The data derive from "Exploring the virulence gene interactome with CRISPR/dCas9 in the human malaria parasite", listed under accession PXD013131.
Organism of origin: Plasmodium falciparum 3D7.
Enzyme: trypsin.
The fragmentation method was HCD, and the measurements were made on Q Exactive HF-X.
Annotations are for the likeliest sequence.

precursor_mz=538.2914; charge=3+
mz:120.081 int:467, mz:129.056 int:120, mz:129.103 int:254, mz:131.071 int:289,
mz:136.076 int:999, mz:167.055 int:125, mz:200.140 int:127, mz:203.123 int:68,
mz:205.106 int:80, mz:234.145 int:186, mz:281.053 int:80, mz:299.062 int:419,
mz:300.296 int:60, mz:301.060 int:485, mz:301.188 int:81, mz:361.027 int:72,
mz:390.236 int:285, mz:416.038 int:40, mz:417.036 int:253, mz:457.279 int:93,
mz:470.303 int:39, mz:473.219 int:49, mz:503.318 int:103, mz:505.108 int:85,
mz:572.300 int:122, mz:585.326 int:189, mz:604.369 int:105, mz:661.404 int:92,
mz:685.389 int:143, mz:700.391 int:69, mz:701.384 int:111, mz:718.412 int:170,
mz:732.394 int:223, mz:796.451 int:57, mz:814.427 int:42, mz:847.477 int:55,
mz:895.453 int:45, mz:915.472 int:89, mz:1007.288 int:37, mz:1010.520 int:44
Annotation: y2 +SK 234.145, y4 +GV 390.236, y5 +L 503.318, y6 +T 604.369, y7 +N 718.412, b4 470.303, b5 +D 585.326, b6 +F 732.394, b7 +Y 895.453, y1-H2O 129.103, y7-NH3 701.384, F immonium 120.081, Y immonium 136.076
Possible sequences: {"KDLLDFYNTLGVSK": 0.99}
Modified residues: none
Molecular formula: C74H117N17O23
Monoisotopic mass: 1611.8508 Da
Explained intensity: 49%
Bonds covered: 8 of 13
Order taken from the database: K1-L4, G11-V12, S13-K14